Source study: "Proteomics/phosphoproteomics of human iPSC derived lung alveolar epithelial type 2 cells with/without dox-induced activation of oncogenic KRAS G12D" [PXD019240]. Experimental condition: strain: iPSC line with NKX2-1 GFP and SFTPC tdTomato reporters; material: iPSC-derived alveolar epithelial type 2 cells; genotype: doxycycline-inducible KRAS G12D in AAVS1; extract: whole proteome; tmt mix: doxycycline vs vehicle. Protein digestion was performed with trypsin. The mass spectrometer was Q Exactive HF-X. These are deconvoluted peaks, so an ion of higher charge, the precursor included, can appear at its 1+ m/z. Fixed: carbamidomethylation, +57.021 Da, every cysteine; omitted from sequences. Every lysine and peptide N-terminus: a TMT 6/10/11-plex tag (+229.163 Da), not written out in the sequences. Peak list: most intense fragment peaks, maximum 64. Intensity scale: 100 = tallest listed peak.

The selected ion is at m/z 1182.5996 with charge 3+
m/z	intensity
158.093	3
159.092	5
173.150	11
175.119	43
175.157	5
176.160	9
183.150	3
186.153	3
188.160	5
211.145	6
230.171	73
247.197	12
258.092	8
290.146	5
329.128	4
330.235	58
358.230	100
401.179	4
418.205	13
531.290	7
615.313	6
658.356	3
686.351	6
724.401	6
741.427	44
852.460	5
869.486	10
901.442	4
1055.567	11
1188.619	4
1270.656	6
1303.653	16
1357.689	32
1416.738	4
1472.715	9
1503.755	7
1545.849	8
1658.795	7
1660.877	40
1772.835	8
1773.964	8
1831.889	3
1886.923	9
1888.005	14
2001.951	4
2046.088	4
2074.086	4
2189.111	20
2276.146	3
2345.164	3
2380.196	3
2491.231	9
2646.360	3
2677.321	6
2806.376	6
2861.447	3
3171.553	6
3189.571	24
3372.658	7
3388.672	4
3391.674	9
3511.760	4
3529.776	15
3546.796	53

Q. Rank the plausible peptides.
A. QPCASQSSLKDINWDSSQWQPLIQDR (prob. 99%)

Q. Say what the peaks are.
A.
158.09 → y1-NH3
159.09 → imm(W)
175.12 → y1
183.15 → internal PL-CO
211.15 → internal PL
230.17 → tag ion
258.09 → internal PC
290.15 → y2
329.13 → internal PCA
330.24 → a1
358.23 → b1
401.18 → y3-NH3
418.21 → y3
531.29 → y4
615.31 → b3
658.36 → a4
686.35 → b4
724.40 → y6-NH3
741.43 → y6
852.46 → y7-NH3
869.49 → y7
901.44 → b6
1055.57 → y8
1270.66 → y10
1357.69 → y11
1472.72 → y12
1545.85 → b10
1658.80 → y13
1660.88 → b11
1772.84 → y14
1773.96 → b12
1888.01 → b13
2046.09 → a14
2074.09 → b14
2189.11 → b15
2276.15 → b16
2345.16 → b17-H2O
2491.23 → b18
2677.32 → b19
3171.55 → y25-NH3

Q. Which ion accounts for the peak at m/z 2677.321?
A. The peak at m/z 2677.321 comes from b19, that is, the first 19 residues (QPCASQSSLKDINWDSSQW), charge 1+.